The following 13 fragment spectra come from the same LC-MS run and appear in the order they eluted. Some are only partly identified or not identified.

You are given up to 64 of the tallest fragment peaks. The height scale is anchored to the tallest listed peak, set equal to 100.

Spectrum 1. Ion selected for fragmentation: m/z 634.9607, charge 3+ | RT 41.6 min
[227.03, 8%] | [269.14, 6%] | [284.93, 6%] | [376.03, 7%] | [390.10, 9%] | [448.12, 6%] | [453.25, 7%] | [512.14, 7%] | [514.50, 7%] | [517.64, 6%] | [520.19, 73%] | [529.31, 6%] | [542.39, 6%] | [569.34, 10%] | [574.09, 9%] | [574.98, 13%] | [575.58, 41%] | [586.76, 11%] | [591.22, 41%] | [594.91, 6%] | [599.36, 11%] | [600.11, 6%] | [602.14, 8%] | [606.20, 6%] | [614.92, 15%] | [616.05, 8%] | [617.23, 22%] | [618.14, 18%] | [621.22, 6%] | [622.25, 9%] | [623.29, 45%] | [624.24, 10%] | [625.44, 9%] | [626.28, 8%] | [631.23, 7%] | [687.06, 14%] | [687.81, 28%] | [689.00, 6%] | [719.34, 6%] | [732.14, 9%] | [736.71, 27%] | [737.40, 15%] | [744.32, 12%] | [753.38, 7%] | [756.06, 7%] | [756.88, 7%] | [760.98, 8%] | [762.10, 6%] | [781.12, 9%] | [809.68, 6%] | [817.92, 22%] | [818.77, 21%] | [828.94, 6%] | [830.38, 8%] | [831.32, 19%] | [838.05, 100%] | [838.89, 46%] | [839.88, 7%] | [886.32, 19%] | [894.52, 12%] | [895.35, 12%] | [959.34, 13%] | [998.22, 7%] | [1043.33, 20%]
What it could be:
1. MHEDINEEWISDKTR (good)
Peak assignments: 269.14 is b2, 453.25 is y7 2+, 591.22 is y14 3+, 606.20 is y5, 687.06 is y11-H2O 2+, 719.34 is y6, 753.38 is y12 2+, 817.92 is y13 2+, 886.32 is y14 2+, 998.22 is b8

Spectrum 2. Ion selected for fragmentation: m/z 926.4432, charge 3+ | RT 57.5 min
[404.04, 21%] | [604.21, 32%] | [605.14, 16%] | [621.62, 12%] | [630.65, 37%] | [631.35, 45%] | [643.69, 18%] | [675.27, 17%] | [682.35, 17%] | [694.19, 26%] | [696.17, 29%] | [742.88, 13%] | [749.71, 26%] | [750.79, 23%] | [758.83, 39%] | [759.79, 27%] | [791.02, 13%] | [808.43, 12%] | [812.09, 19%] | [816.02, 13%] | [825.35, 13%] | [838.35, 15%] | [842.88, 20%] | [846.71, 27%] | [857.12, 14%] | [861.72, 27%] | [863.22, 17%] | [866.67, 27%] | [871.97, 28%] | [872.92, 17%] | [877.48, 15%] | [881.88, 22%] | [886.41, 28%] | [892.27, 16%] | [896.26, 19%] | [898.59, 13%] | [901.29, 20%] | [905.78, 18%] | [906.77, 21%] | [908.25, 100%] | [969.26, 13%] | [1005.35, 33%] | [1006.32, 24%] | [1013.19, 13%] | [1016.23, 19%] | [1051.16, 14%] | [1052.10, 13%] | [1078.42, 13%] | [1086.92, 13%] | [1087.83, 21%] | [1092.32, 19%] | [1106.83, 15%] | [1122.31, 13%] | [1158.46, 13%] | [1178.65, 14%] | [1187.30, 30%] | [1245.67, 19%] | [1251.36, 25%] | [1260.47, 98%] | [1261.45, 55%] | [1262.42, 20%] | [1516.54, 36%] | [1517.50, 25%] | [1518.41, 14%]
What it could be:
1. LSSGEHIAAFC(cam)LTEPASGSDAASIQTR isolated at M+1 (good)
Peak assignments: 404.04 is y3, 604.21 is y5, 605.14 is y5 13C, 630.65 is y13 2+, 643.69 is b12 2+, 675.27 is y6, 694.19 is b13 2+, 749.71 is b14-H2O 2+, 758.83 is b14 2+, 838.35 is a9, 842.88 is b16 2+, 877.48 is b17-H2O 2+, 886.41 is b17 2+, 905.78 is b18-H2O 2+, 1005.35 is y10, 1006.32 is y10 13C, 1086.92 is b22 2+, 1092.32 is y11, 1260.47 is y13, 1261.45 is y13 13C, 1516.54 is b14, 1517.50 is b14 13C

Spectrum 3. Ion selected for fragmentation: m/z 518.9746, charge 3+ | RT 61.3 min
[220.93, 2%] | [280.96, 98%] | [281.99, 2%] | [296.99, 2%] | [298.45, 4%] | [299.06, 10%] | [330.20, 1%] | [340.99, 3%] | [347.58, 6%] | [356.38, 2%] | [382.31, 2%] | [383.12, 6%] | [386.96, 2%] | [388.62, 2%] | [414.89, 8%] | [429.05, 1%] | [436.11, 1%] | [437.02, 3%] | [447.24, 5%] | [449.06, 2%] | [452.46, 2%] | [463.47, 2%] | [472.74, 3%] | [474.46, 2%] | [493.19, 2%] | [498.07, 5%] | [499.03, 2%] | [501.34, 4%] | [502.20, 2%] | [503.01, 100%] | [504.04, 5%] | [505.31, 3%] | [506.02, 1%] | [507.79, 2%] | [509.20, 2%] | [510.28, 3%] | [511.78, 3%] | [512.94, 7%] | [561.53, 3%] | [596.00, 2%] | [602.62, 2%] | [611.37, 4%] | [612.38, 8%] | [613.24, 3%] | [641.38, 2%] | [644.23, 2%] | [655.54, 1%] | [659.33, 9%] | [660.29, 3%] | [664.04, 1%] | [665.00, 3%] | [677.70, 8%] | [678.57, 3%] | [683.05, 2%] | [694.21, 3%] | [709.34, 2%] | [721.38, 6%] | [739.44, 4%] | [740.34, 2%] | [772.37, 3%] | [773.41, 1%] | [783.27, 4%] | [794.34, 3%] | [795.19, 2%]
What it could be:
1. HGCTVLTALGTILKK (good)
Peak assignments: 472.74 is y9 2+, 498.07 is b5, 499.03 is b5 13C, 501.34 is y4, 611.37 is b6, 659.33 is y6, 660.29 is y6 13C, 709.34 is y14 2+, 772.37 is y7, 773.41 is y7 13C, 783.27 is b8

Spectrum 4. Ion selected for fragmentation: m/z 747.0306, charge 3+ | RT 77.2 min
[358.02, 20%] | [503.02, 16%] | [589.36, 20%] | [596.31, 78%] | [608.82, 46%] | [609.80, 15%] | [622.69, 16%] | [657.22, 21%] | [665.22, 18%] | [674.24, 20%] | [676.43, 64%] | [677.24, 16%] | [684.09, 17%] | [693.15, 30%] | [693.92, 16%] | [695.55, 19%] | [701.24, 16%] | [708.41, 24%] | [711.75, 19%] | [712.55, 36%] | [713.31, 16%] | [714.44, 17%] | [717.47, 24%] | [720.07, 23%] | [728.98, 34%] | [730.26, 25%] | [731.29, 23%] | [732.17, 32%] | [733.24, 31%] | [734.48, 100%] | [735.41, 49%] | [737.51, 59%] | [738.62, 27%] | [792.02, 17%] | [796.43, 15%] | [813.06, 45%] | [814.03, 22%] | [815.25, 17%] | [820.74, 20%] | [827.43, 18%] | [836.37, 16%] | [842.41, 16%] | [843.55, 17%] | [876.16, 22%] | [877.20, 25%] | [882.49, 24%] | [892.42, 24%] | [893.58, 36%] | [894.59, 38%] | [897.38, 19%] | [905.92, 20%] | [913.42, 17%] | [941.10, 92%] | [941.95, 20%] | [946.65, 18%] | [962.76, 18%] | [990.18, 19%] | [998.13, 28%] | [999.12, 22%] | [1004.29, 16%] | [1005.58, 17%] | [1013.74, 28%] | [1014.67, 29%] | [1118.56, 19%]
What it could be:
1. NKGITWGEDTLMEYLENPK isolated at M+1 (fair)
2. N(deam)KGITWGEDTLMEYLENPK (speculative)
Peak assignments for the first candidate: 358.02 is y3, 892.42 is y7, 913.42 is y15 2+, 941.10 is b16 2+, 998.13 is b17 2+

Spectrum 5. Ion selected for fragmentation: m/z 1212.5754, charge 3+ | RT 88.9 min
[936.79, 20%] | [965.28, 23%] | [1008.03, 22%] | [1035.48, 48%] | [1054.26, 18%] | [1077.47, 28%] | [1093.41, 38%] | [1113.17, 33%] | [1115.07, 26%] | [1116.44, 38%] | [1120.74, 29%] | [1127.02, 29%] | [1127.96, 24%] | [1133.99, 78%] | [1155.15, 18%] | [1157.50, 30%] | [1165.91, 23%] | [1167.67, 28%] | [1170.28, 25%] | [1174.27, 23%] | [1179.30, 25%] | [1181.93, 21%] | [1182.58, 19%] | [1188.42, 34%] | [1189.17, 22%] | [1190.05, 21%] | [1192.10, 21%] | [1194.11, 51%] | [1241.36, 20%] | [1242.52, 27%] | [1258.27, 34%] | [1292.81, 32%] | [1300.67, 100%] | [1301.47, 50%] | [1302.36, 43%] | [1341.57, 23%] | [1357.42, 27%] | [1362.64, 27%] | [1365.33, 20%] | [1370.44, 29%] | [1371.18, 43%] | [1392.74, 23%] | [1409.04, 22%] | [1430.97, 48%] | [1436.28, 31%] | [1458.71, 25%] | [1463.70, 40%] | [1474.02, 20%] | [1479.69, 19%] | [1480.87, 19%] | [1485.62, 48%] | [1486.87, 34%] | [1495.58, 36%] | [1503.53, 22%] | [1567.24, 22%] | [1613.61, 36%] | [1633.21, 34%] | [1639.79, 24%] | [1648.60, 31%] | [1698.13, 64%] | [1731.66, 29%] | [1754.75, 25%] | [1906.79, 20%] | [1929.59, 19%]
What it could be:
1. KIEFEQFLPMMQAISNN(deam)KDQ(deam)GGYEDFVEGLR (tentative)
2. KIEFEQFLPMMQAISN(deam)NKDQ(deam)GGYEDFVEGLR (speculative)
3. KIEFEQFLPMMQ(deam)AISNNKDQ(deam)GGYEDFVEGLR (speculative)
Peak assignments for the first candidate: 965.28 is y17 2+, 1035.48 is b8, 1133.99 is b19 2+, 1189.17 is b20-H2O 2+, 1241.36 is y11, 1357.42 is y24 2+, 1370.44 is y12, 1430.97 is y25 2+, 1458.71 is b25 2+, 1485.62 is y13, 1495.58 is y26 2+, 1613.61 is y14, 1633.21 is y28 2+, 1698.13 is y29 2+, 1731.66 is b30 2+, 1754.75 is y30 2+, 1929.59 is y17

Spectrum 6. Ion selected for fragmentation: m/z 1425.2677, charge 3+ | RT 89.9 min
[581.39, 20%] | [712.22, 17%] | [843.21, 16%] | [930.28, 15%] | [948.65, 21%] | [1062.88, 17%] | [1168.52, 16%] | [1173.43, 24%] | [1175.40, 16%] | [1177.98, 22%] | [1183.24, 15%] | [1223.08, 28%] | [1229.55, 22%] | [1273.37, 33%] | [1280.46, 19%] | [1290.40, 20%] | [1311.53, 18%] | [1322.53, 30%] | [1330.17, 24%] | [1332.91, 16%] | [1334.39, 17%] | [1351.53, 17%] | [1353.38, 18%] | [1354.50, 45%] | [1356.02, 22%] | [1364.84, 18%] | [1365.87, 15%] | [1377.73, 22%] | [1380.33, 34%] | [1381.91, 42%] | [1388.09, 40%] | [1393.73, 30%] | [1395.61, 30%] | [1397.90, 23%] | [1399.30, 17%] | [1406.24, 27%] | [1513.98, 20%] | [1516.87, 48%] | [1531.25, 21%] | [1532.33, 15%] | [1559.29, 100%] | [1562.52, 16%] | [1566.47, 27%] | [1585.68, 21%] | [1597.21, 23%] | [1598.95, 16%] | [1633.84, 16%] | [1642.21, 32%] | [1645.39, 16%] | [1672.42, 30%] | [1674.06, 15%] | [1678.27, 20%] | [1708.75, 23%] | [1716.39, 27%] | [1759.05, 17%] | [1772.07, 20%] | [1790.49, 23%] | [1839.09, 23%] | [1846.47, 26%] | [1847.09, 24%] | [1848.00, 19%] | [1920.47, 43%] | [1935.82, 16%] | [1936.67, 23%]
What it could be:
1. EGVMEFLLAN(deam)HPLDC(cam)PIC(cam)DQGGEC(cam)DLQDQSMMFGSDR isolated at M+1 (tentative)
2. EGVMEFLLANHPLDC(cam)PIC(cam)DQ(deam)GGEC(cam)DLQDQSMMFGSDR isolated at M+1 (speculative)
Peak assignments for the first candidate: 581.39 is y5, 712.22 is y6, 843.21 is y7, 930.28 is y8, 1168.52 is y20 2+, 1173.43 is y10, 1273.37 is y22 2+, 1322.53 is b12-NH3, 1330.17 is y34 3+, 1353.38 is y23 2+, 1381.91 is y36 3+, 1642.21 is y28 2+, 1672.42 is b29 2+, 1847.09 is b32 2+, 1920.47 is b33 2+

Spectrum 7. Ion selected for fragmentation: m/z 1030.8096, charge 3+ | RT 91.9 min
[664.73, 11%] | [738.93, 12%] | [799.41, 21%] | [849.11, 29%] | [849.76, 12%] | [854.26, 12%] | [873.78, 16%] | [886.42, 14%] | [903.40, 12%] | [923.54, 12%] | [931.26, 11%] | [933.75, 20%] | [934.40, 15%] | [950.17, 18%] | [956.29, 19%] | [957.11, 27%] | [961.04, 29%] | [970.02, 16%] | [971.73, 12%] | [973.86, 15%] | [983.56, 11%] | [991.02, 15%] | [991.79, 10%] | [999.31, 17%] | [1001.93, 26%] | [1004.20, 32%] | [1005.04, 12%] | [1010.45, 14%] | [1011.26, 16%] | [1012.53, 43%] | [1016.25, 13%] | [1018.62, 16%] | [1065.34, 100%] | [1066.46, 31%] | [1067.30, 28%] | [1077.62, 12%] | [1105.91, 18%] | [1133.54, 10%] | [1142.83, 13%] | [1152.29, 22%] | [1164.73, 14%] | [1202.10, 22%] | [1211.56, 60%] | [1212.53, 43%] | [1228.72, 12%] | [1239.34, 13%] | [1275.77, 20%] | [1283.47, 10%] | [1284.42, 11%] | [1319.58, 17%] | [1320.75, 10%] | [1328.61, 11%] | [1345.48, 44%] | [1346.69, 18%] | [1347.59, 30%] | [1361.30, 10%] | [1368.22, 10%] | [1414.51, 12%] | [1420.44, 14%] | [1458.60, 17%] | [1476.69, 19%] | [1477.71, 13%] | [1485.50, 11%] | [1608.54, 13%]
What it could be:
1. AVLAGIYNTTELVMMQ(deam)DSSPDFEDTWR (fair)
2. AVLAGIYNTTELVMMQDSSPDFEDTWR isolated at M+1 (speculative)
Peak assignments for the first candidate: 738.93 is b14 2+, 903.40 is b9, 970.02 is b18 2+, 1004.20 is b10 or b19-H2O 2+, 1065.34 is y8, 1066.46 is y8 13C, 1133.54 is b11, 1152.29 is y9, 1202.10 is y20 2+, 1239.34 is y10, 1283.47 is y21 2+, 1345.48 is b13, 1458.60 is b26 2+ or b14-H2O, 1476.69 is b14, 1477.71 is b14 13C

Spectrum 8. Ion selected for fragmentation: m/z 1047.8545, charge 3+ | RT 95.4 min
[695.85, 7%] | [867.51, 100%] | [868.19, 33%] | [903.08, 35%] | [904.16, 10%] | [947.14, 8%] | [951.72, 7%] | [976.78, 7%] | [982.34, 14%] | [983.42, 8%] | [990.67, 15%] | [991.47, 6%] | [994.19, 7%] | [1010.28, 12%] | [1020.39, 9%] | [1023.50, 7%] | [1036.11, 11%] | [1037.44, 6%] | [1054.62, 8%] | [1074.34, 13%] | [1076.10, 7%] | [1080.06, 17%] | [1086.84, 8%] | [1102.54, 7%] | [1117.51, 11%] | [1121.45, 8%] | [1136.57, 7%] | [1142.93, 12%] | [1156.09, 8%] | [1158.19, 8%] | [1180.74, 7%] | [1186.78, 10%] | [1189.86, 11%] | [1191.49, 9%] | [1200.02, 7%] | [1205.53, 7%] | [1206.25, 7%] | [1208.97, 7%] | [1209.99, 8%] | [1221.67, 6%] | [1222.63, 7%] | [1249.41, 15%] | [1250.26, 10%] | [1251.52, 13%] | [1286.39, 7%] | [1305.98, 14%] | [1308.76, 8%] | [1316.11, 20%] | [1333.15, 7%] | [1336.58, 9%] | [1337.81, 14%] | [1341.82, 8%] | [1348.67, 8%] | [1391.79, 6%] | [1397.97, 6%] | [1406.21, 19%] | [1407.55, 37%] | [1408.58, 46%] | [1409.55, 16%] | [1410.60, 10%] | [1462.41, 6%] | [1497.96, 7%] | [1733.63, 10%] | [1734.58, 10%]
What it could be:
1. SLLVVHFWAPWAPQC(cam)VQMNDVMAELAK isolated at M+1 (tentative)
Peak assignments: 867.51 is y15 2+, 903.08 is y16 2+, 982.34 is b8, 983.42 is b8 13C, 1010.28 is b17 2+, 1076.10 is b18 2+, 1080.06 is y19 2+, 1121.45 is y10, 1249.41 is y11, 1250.26 is y11 13C, 1305.98 is b22 2+ or y22-H2O 2+, 1336.58 is b11, 1348.67 is y12, 1407.55 is b12, 1733.63 is y15, 1734.58 is y15 13C

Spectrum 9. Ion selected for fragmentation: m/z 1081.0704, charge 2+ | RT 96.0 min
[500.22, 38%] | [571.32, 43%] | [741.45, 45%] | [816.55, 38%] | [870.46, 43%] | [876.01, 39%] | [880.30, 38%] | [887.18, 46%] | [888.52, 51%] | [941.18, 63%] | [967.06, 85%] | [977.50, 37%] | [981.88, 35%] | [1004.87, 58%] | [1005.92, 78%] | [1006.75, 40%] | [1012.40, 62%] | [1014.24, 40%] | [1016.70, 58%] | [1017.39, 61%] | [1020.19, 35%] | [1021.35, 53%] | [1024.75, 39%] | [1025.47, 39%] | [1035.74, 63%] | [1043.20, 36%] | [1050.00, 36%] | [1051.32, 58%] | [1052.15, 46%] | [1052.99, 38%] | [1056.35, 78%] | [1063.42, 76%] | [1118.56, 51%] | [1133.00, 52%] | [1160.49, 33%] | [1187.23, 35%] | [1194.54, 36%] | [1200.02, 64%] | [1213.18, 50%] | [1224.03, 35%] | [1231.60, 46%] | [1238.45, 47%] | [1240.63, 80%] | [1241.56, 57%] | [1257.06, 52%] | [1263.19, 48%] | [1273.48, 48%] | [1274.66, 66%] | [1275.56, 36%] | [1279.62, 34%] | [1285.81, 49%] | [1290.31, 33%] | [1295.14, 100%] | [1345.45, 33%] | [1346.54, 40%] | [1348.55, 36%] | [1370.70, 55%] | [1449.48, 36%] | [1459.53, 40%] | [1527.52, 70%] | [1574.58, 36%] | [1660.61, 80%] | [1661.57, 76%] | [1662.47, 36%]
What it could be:
1. DLTAVSNNAGVDN(deam)FGLGLLLR isolated at M+1 (tentative)
2. DLTAVSN(deam)NAGVDN(deam)FGLGLLLR (speculative)
3. DLTAVSNN(deam)AGVDN(deam)FGLGLLLR (speculative)
Peak assignments for the first candidate: 500.22 is b5, 571.32 is y5, 741.45 is y7, 888.52 is y8, 1118.56 is y10, 1274.66 is y12, 1275.56 is y12 13C, 1660.61 is y16, 1661.57 is y16 13C

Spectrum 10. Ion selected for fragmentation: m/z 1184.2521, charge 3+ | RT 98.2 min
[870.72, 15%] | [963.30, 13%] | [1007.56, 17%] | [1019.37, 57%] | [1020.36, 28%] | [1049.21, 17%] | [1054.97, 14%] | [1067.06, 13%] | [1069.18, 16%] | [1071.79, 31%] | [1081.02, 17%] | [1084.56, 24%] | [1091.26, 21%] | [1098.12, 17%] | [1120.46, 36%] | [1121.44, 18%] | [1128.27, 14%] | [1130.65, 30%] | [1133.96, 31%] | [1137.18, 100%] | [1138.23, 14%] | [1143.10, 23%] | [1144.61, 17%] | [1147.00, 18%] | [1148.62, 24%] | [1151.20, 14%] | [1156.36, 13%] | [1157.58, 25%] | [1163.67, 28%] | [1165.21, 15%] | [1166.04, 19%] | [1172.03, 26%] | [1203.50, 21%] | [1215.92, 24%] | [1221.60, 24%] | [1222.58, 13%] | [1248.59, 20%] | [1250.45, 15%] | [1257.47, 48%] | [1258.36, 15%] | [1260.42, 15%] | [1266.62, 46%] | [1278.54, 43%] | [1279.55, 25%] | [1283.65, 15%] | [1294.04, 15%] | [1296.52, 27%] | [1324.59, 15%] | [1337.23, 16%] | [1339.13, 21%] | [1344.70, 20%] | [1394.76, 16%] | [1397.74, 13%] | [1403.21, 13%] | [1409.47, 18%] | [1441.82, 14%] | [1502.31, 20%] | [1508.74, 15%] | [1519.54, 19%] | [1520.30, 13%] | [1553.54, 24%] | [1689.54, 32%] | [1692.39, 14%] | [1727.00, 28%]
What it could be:
1. ELEPVEVVKDSDVELECEVMGTTPFEVTWLK (good)
Peak assignments: 870.72 is y15 2+, 1019.37 is y8, 1020.36 is y8 13C, 1071.79 is b19 2+, 1120.46 is y9, 1121.44 is y9 13C, 1137.18 is b20 2+, 1163.67 is y20 2+, 1203.50 is y10-H2O, 1215.92 is b22 2+, 1221.60 is y10, 1222.58 is y10 13C, 1257.47 is b23-H2O 2+, 1266.62 is b23 2+, 1278.54 is y11, 1279.55 is y11 13C, 1409.47 is y12, 1508.74 is y13

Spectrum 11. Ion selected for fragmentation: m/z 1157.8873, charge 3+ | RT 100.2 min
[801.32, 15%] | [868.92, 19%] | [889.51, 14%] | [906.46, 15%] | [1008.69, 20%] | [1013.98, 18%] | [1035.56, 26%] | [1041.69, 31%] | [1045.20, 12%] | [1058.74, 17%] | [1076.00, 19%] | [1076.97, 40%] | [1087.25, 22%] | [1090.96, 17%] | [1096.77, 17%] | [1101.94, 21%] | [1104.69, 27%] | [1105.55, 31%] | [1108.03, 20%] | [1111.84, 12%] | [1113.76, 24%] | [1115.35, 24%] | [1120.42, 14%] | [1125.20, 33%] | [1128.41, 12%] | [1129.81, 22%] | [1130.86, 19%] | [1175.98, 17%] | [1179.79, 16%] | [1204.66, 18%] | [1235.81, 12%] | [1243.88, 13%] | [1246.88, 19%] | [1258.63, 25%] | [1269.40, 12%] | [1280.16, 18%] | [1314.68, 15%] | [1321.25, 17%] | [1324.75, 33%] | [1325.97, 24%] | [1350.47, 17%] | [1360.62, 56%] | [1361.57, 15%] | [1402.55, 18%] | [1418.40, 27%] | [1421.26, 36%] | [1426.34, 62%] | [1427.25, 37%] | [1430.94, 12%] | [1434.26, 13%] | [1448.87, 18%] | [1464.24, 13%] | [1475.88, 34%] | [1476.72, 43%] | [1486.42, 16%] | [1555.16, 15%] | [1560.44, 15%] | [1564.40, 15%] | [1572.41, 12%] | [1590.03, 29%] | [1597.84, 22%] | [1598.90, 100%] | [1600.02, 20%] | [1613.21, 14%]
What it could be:
1. SADFVVEAIGTEVGTLGFSIEGPSQAKIEC(cam)DDK isolated at M+2 (fair)
Peak assignments: 1076.97 is y20 2+, 1246.88 is b25 2+, 1426.34 is y27 2+, 1475.88 is y28 2+, 1476.72 is y13, 1598.90 is y30 2+

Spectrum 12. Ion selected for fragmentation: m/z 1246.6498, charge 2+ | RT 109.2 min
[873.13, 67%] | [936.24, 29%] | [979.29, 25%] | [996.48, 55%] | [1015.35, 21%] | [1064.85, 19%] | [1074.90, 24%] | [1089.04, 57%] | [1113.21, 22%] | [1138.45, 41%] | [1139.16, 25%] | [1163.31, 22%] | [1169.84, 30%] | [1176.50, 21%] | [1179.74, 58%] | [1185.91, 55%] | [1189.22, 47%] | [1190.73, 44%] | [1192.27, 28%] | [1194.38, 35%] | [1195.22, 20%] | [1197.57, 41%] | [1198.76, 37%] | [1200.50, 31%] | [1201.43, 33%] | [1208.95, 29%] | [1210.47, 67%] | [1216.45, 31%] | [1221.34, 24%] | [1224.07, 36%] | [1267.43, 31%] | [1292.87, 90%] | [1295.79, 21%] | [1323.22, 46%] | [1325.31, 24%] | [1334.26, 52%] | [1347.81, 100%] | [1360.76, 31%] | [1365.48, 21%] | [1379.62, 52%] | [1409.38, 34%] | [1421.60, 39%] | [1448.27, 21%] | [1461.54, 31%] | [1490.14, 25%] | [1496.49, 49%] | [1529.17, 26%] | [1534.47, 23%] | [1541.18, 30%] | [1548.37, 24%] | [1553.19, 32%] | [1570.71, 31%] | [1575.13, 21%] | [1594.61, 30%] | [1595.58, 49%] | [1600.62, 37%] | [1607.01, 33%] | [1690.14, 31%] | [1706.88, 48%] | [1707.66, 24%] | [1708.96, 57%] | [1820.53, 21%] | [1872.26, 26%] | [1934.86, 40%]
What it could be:
1. SEVELVQIVIDGVNYLVDCEKK (tentative)
Peak assignments: 1089.04 is y19 2+, 1210.47 is y10, 1267.43 is y11, 1594.61 is y14, 1934.86 is y17

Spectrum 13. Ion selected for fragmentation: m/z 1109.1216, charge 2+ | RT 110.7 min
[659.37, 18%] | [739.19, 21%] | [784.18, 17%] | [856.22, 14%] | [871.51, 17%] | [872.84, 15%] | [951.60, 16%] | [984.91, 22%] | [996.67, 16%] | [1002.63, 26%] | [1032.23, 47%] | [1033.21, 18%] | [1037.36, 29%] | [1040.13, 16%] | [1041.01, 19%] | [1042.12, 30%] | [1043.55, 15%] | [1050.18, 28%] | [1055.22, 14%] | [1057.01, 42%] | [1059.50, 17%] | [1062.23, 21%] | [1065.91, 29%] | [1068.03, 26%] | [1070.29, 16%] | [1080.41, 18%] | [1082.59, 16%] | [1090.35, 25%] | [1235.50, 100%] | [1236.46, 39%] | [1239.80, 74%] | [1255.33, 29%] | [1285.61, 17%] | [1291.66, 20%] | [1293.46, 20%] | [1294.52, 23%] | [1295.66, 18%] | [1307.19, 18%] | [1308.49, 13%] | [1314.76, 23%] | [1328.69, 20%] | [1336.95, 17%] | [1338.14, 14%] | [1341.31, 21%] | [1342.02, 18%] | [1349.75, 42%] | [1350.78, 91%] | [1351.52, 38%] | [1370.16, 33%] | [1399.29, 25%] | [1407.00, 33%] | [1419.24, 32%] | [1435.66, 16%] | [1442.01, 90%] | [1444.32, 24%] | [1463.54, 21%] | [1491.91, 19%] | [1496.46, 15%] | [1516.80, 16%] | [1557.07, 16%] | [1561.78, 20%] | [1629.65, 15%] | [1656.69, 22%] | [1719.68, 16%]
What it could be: no reliable match

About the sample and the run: The peptides come from proteins digested with trypsin. Peptides were fragmented with CID. Fragment tolerance: 0.5 m/z.